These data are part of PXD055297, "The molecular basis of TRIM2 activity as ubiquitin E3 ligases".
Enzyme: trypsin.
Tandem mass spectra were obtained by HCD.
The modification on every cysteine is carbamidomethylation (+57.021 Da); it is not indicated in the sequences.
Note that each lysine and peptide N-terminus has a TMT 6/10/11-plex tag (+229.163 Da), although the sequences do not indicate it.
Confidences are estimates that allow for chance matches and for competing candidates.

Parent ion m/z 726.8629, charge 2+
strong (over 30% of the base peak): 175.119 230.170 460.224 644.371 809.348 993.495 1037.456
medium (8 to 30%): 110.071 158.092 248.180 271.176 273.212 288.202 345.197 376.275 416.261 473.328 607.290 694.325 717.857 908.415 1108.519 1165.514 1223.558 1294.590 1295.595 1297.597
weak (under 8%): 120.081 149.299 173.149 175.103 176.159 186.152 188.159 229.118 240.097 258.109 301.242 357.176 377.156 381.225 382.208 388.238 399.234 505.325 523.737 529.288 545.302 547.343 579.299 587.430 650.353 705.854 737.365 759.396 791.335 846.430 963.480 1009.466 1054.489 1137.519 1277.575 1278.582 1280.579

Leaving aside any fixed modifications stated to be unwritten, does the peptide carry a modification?
Negative.

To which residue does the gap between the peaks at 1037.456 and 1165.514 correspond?
The spacing of 128.058 matches glutamine (Q), whose residue mass is 128.059.

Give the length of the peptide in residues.
The peptide is 10 residues long.

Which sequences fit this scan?
DDFSDVEQLR (confident, 99%)

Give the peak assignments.
175.119: y1, 288.202: y2, 416.261: y3, 545.302: y4, 644.371: y5, 759.396: y6, 846.430: y7, 993.495: y8, 1108.519: y9, 345.197: b1, 460.224: b2, 607.290: b3, 694.325: b4, 809.348: b5, 908.415: b6, 1037.456: b7, 1165.514: b8, 158.092: y1-NH3, 271.176: y2-NH3, 399.234: y3-NH3, 791.335: b5-H2O, 579.299: a3, 1009.466: a7, 1137.519: a8, 717.857: p-H2O++, 229.118: VE internal, 240.097: EQ-H2O internal, 258.109: EQ internal, 357.176: VEQ internal, 120.081: immonium F, 230.170: tag ion